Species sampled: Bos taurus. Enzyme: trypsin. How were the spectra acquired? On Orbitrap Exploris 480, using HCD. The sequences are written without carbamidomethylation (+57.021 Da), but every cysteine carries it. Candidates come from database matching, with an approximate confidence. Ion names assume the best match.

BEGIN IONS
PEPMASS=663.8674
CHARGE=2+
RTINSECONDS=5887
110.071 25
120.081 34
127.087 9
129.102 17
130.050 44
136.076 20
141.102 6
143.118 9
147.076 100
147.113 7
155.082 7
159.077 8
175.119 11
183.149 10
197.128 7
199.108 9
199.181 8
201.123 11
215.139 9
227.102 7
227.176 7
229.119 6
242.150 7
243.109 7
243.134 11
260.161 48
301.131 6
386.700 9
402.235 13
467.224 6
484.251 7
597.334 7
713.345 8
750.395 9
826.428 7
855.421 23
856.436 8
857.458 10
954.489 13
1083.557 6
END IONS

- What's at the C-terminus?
  Q, glutamine.

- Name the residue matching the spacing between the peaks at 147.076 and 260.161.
  Between the peaks lies a gap of 113.085, matching leucine or isoleucine (L/I), for which the residue mass is 113.084.

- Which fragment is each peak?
  147.076 → y1 +Q
260.161 → y2 +L
242.150 → b2 +LQ
484.251 → b5 +GGQ
597.334 → b6 +I
855.421 → b8 +EE
954.489 → b9 +V
130.050 → y1-17
243.134 → y2-17
467.224 → b5-17
199.181 → IL-28 internal
201.123 → EV-28 internal
227.176 → IL internal
229.119 → EV internal
243.109 → QGG internal

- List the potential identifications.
  LQGGQIEEVILQ (99%)